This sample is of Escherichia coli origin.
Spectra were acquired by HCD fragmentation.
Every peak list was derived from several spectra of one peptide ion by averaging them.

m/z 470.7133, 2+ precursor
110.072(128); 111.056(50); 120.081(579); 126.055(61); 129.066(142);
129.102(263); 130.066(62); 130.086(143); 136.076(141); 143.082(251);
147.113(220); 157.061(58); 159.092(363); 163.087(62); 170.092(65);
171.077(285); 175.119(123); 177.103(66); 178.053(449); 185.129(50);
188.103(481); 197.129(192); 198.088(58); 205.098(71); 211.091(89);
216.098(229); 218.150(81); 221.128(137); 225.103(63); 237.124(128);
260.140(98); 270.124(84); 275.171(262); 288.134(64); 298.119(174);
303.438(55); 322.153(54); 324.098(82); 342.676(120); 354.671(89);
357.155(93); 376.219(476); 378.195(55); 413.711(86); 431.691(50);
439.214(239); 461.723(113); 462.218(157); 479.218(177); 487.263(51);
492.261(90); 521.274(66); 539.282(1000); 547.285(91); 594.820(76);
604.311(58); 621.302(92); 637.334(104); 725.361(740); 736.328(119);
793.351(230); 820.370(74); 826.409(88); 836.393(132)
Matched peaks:
| m/z | ion |
|---|---|
| 175.119 | y1 +R |
| 492.261 | y4 +MVS |
| 621.302 | y5 +E |
| 736.328 | y6 +D |
| 793.351 | y7 +G |
| 205.098 | b2 +FG |
| 177.103 | a2 |
| 120.081 | F immonium |
Candidate peptides:
1. FGDEMVSR, probability 99%
Modified residues: none
Matched intensity: 13%
Bonds covered: 5 of 7
Order not shown by the fragments: M5-S7